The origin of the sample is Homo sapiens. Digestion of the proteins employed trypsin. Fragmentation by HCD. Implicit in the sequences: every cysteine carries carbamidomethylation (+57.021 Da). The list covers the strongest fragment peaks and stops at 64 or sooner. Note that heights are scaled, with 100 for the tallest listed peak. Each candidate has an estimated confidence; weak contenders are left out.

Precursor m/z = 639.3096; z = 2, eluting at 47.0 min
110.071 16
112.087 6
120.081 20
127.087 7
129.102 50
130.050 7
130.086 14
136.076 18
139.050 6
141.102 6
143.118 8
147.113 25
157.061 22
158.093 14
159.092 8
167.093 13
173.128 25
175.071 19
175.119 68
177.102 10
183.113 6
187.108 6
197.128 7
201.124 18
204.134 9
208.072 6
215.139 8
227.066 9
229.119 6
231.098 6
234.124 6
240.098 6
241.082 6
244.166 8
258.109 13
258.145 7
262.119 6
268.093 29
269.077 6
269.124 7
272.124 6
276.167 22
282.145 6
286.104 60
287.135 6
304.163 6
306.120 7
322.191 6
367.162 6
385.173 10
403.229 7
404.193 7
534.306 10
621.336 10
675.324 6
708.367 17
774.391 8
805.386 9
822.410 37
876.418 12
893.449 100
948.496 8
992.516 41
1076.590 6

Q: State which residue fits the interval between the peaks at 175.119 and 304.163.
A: A gap of 129.044 fits glutamate (E), residue mass 129.043.

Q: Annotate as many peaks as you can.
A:
112.087 immonium R-NH3
120.081 immonium F
130.050 a1
158.093 y1-NH3
175.119 y1
201.124 internal VE-CO
229.119 internal VE
258.109 a2
268.093 b2-H2O
269.077 b2-NH3
286.104 b2
287.135 y2-NH3
304.163 y2
367.162 b3-H2O
385.173 b3
403.229 y3
621.336 y5
708.367 y6
805.386 y7-NH3
822.410 y7
876.418 y8-NH3
893.449 y8
992.516 y9

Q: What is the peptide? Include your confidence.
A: (+42.01)-DQVANSAFVER
Assignment confidence: very high, 99%
Also possible: none found

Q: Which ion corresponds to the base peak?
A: The ion y8 gives the peak at m/z 893.449; it corresponds to the last 8 residues (ANSAFVER), charge 1+.

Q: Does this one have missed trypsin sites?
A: Count: 0.